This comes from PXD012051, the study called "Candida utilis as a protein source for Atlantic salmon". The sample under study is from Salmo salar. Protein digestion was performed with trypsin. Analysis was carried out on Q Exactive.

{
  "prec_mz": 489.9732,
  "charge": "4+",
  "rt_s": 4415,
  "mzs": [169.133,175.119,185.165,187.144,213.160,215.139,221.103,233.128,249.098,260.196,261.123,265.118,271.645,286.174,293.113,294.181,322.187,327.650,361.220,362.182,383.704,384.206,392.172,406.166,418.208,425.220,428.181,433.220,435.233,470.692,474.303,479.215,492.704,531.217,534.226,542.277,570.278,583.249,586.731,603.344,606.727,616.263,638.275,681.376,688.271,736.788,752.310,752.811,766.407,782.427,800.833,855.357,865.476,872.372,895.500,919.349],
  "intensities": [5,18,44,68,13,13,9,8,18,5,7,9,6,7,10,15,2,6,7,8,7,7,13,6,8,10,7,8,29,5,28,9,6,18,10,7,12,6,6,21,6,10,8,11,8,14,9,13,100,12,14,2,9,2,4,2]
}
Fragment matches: 294.181: y2 +FK | 425.220: y3 +M | 752.310: y11^2 | 800.833: y12^2 +P | 534.226: y12^3 | 215.139: b2 +TL | 286.174: b3 +A | 855.357: b8 | 638.275: b11^2 +EYK | 187.144: a2 | 752.811: y11^2 iso1
Call: TLAAPYAEEYKEQMFK with a calcium ion in place of two protons (+37.947 Da); the site is not settled, 90%